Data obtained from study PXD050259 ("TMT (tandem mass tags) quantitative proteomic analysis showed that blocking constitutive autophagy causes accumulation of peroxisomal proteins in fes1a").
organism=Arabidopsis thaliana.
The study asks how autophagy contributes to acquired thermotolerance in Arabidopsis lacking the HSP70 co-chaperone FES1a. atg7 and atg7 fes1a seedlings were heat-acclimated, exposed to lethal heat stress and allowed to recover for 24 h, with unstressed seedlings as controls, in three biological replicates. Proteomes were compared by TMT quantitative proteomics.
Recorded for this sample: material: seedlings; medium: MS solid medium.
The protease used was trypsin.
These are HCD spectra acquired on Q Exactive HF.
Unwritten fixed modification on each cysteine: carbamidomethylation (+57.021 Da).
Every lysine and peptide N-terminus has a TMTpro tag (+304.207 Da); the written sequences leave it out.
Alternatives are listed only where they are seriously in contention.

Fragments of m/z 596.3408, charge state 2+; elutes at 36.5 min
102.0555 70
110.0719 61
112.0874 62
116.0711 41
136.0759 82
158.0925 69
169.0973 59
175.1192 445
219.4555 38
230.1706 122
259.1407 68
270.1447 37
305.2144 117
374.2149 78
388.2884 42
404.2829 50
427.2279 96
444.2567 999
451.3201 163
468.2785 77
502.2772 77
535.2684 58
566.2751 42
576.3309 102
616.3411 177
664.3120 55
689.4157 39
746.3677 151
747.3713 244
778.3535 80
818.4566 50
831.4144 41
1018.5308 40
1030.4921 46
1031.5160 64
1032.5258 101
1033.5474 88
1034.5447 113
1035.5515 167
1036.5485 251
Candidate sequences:
- VGDIEAQR | strong
Modified residues: only the fixed ones
Molecular formula: C44[13C]7H87N13[15N]2O17
Share of listed intensity explained: 26%
Backbone bonds with an ion: 5 of 7
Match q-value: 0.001
Residues whose order the peaks leave open: G2-D3, A6-Q7
Peak identities: 102.0555 E immonium | 112.0874 R-NH3 immonium | 158.0925 y1-NH3 | 175.1192 y1 | 305.2144 whole tag | 374.2149 y3 | 404.2829 b1 | 576.3309 b3 | 616.3411 y5 | 689.4157 b4 | 818.4566 b5